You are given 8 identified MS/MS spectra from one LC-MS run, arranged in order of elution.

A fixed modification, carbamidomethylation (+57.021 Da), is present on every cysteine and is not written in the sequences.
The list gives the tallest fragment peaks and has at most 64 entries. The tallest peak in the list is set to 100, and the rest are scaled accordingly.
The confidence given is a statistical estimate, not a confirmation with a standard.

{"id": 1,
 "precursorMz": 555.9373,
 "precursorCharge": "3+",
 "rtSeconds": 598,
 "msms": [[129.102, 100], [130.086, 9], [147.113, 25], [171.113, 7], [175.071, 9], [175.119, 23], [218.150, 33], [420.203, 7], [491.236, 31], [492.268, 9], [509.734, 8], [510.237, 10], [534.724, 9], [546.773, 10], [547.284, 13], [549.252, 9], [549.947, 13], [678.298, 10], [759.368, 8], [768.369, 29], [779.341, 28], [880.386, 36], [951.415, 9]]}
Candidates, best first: {"KM(ox)KPDVATTEESDAK": "secure"}
Assigned peaks:
* 129.102 = y(1)-H2O
* 130.086 = y(1)-NH3
* 147.113 = y(1)
* 218.150 = y(2)
* 420.203 = y(4)
* 549.252 = y(5)
* 678.298 = y(6)
* 779.341 = y(7)
* 880.386 = y(8)
* 951.415 = y(9)

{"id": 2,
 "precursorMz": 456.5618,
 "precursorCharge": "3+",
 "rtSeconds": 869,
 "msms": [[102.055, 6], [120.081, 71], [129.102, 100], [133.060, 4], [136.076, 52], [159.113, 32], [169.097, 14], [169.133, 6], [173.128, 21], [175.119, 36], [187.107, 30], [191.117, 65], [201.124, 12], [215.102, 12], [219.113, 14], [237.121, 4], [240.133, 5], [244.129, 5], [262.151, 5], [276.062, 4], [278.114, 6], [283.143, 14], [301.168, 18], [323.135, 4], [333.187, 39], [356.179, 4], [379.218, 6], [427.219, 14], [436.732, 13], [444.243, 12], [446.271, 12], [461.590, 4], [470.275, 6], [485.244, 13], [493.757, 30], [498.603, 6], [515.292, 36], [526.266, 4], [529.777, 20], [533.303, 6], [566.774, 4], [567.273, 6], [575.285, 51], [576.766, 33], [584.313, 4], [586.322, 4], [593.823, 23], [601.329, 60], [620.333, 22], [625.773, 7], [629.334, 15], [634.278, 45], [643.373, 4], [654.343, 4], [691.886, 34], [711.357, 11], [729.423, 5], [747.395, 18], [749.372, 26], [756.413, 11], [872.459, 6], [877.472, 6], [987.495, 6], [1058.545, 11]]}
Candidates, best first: {"AFYNDKNPKDR": "secure"}
Assigned peaks:
* 120.081 = F immonium
* 136.076 = Y immonium
* 175.119 = y(1)
* 191.117 = a(2)
* 219.113 = b(2)
* 379.218 = y(6)^2
* 436.732 = y(7)^2
* 485.244 = y(8)-NH3^2
* 493.757 = y(8)^2
* 515.292 = y(4)
* 566.774 = y(9)-NH3^2
* 575.285 = y(9)^2
* 629.334 = y(5)
* 872.459 = y(7)

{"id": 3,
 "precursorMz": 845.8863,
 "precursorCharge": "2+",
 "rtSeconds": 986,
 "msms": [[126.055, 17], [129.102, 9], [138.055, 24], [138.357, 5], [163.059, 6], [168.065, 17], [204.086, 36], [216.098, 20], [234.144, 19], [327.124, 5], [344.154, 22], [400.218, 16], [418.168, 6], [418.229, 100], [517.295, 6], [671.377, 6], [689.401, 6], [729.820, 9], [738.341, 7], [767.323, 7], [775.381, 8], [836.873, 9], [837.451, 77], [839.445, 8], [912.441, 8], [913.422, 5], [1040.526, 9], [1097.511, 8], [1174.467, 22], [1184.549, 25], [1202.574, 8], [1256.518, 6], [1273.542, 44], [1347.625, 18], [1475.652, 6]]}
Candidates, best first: {"SQQYSNAHEEVPSSK": "secure"}
Assigned peaks:
* 129.102 = y(1)-H2O
* 216.098 = b(2)
* 234.144 = y(2)
* 327.124 = b(3)-NH3
* 344.154 = b(3)
* 400.218 = y(4)-H2O
* 418.229 = y(4)
* 517.295 = y(5)
* 729.820 = y(13)-NH3^2
* 738.341 = y(13)^2
* 775.381 = y(7)
* 836.873 = p-H2O^2
* 912.441 = y(8)
* 1097.511 = y(10)
* 1174.467 = b(10)
* 1184.549 = y(11)
* 1256.518 = b(11)-NH3
* 1273.542 = b(11)
* 1347.625 = y(12)
* 1475.652 = y(13)

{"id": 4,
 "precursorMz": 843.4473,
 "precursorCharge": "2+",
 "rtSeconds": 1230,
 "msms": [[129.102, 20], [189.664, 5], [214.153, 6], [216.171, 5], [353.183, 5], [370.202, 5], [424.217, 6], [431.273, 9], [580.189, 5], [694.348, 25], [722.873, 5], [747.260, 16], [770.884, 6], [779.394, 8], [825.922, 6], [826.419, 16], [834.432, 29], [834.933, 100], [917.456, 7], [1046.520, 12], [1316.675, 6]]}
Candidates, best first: {"QLQAAKEELEDRQK": "probable"}
Assigned peaks:
* 129.102 = y(1)-H2O
* 214.153 = a(2)
* 353.183 = b(3)-NH3
* 370.202 = b(3)
* 424.217 = b(4)-NH3
* 431.273 = y(3)
* 722.873 = y(12)^2
* 834.432 = p-H2O^2
* 834.933 = p-NH3^2
* 917.456 = y(7)
* 1046.520 = y(8)
* 1316.675 = y(11)

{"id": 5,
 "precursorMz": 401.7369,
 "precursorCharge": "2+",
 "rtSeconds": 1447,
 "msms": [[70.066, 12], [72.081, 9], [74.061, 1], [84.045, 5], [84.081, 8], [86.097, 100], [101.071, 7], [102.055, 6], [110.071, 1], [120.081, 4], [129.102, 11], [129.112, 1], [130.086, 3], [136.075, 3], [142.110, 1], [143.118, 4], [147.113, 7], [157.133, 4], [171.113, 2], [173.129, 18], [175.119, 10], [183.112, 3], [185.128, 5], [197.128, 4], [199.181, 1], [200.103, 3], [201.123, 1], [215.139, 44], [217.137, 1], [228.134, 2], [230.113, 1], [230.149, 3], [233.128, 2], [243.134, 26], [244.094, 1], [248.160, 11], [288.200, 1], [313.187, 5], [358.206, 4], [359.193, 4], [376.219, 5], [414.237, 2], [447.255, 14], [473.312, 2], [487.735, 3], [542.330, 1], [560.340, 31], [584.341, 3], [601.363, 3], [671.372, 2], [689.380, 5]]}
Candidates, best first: {"LELAQTK": "secure"}
Assigned peaks:
* 74.061 = T immonium
* 84.045 = E-H2O immonium
* 84.081 = K-NH3 immonium
* 86.097 = L/I immonium
* 101.071 = Q immonium
* 102.055 = E immonium
* 129.102 = y(1)-H2O
* 130.086 = y(1)-NH3
* 147.113 = y(1)
* 157.133 = int(LA-CO)
* 185.128 = int(LA)
* 200.103 = int(AQ)
* 215.139 = a(2)
* 230.113 = int(QT)
* 230.149 = y(2)-H2O
* 243.134 = b(2)
* 248.160 = y(2)
* 313.187 = int(LAQ)
* 358.206 = y(3)-H2O
* 359.193 = y(3)-NH3
* 376.219 = y(3)
* 414.237 = int(LAQT)
* 447.255 = y(4)
* 542.330 = y(5)-H2O
* 560.340 = y(5)
* 671.372 = y(6)-H2O
* 689.380 = y(6)

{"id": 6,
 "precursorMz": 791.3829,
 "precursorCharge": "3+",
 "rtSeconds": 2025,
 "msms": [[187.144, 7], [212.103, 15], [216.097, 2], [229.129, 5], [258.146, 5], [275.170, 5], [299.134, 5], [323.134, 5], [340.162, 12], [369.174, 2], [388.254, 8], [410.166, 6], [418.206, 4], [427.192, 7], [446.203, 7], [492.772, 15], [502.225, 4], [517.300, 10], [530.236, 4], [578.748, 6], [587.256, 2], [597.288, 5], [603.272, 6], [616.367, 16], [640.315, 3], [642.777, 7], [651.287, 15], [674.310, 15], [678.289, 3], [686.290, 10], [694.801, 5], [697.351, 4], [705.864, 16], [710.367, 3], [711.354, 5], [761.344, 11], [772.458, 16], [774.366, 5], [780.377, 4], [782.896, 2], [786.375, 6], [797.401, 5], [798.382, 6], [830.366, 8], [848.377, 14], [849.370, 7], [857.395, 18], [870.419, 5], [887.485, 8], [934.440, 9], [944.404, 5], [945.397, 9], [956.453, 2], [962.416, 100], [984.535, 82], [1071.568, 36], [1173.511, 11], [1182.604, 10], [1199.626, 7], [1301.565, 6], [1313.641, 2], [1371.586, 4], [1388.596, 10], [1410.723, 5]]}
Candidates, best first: {"TRDETASSNPNQSPDGVVELQK": "secure"}
Assigned peaks:
* 212.103 = int(NP)
* 216.097 = int(QS)
* 258.146 = y(2)-NH3
* 275.170 = y(2)
* 299.134 = int(SNP)
* 340.162 = int(PNQ)
* 369.174 = int(PDGV)
* 388.254 = y(3)
* 427.192 = int(PNQS)
* 492.772 = y(9)^2
* 502.225 = b(4)
* 517.300 = y(4)
* 530.236 = b(10)^2
* 578.748 = b(11)-NH3^2
* 587.256 = b(11)^2
* 597.288 = int(PDGVVE)
* 603.272 = b(5)
* 616.367 = y(5)
* 642.777 = b(12)-NH3^2
* 651.287 = b(12)^2
* 674.310 = b(6)
* 686.290 = b(13)-NH3^2
* 694.801 = b(13)^2
* 697.351 = y(13)-NH3^2
* 705.864 = y(13)^2
* 761.344 = b(7)
* 772.458 = y(7)
* 797.401 = y(15)-H2O^2
* 830.366 = b(8)-H2O
* 848.377 = b(8)
* 887.485 = y(8)
* 944.404 = b(9)-H2O
* 945.397 = b(9)-NH3
* 962.416 = b(9)
* 984.535 = y(9)
* 1071.568 = y(10)
* 1173.511 = b(11)
* 1182.604 = y(11)-NH3
* 1199.626 = y(11)
* 1301.565 = b(12)
* 1371.586 = b(13)-NH3
* 1388.596 = b(13)
* 1410.723 = y(13)

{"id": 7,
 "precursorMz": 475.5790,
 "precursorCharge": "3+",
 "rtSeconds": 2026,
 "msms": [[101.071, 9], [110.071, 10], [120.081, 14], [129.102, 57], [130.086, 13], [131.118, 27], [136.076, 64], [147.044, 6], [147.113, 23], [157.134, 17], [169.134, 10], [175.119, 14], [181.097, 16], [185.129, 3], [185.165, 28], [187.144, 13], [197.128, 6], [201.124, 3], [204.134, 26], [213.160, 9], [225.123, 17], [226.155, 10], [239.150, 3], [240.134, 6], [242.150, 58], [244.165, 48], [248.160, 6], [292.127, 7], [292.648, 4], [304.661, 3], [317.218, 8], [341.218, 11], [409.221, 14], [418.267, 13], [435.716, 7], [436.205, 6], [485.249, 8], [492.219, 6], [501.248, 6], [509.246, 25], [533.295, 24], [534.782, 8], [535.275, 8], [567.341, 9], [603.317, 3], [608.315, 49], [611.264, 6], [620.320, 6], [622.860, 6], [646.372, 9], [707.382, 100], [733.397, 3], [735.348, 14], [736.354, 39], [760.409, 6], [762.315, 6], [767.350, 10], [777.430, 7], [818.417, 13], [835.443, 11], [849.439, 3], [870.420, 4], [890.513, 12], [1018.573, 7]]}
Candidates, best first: {"QKFNM(ox)NLDTLGK": "secure"}
Assigned peaks:
* 101.071 = a(1)
* 120.081 = b(2)-H2O^2
* 129.102 = y(1)-H2O
* 130.086 = y(1)-NH3
* 147.113 = y(1)
* 201.124 = y(4)-NH3^2
* 204.134 = y(2)
* 239.150 = b(2)-H2O
* 240.134 = b(2)-NH3
* 317.218 = y(3)
* 418.267 = y(4)
* 501.248 = b(4)-NH3
* 533.295 = y(5)
* 646.372 = y(6)
* 760.409 = y(7)
* 762.315 = b(6)-NH3

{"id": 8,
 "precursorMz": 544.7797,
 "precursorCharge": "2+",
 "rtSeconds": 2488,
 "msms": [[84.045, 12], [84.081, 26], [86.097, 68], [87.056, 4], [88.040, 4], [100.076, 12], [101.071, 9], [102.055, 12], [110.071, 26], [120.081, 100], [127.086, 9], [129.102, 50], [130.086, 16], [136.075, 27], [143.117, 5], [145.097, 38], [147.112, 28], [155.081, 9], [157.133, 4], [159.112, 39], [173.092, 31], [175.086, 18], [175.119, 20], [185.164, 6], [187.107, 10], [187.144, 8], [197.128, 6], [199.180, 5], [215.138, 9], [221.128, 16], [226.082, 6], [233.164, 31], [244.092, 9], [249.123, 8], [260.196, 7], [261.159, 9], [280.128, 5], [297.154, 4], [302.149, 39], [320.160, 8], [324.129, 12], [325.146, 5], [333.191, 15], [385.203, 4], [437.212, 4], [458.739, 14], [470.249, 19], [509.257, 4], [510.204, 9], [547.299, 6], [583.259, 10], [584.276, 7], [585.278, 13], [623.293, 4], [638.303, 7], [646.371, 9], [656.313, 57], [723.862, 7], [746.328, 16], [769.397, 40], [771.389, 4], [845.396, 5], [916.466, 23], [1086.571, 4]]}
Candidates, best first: {"ATFIADHWK": "secure"}
Assigned peaks:
* 84.081 = K-NH3 immonium
* 86.097 = L/I immonium
* 88.040 = D immonium
* 110.071 = H immonium
* 120.081 = F immonium
* 129.102 = y(1)-H2O
* 130.086 = y(1)-NH3
* 145.097 = a(2)
* 147.112 = y(1)
* 155.081 = b(2)-H2O
* 173.092 = b(2)
* 221.128 = int(TF-CO)
* 233.164 = int(FI-CO)
* 249.123 = int(TF)
* 261.159 = int(FI)
* 302.149 = b(3)-H2O
* 320.160 = b(3)
* 324.129 = int(ADH)
* 333.191 = y(2)
* 385.203 = y(6)^2
* 437.212 = int(IADH)
* 458.739 = y(7)^2
* 470.249 = y(3)
* 509.257 = y(8)^2
* 585.278 = y(4)
* 638.303 = y(5)-H2O
* 656.313 = y(5)
* 769.397 = y(6)
* 916.466 = y(7)

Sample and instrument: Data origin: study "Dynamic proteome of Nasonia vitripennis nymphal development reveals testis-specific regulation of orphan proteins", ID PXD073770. The sample originates from Nasonia vitripennis. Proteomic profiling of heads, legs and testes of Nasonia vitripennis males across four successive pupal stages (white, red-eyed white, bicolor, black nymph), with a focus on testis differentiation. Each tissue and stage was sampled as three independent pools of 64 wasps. Proteolysis: trypsin. Acquisition was done on Q Exactive HF.